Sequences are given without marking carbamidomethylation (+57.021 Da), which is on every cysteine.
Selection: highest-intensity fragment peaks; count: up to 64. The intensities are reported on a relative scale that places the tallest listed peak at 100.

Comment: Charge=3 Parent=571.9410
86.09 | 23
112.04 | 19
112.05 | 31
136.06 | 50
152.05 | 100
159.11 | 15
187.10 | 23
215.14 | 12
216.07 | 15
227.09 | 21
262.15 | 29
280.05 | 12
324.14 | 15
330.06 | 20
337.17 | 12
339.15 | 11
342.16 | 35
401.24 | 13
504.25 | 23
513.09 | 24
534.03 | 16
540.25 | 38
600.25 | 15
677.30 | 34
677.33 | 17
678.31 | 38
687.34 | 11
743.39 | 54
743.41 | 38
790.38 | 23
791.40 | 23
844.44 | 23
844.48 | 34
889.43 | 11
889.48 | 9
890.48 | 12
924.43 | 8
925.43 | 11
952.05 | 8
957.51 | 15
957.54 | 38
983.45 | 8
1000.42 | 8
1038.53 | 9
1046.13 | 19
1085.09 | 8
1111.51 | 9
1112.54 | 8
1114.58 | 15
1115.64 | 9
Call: GFHEEPQVLHYDSR [90%]
Molecular formula: C76H108N22O24
Monoisotopic mass: 1712.7907 Da
Matched intensity: 22%
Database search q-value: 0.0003
Species: Escherichia coli
Peak labels: y2 262.15; b3 342.16; y4 540.25; b5 600.25; y5 677.30; y11-NH3(2+) 678.31; y6 790.38; b8 924.43; y9 1114.58

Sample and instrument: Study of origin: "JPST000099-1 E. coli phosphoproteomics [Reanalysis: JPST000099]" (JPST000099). Sample from Escherichia coli. Recorded for this sample: extract: phosphopeptide enrichment. The digest was prepared with trypsin. Data were collected on TripleTOF 5600.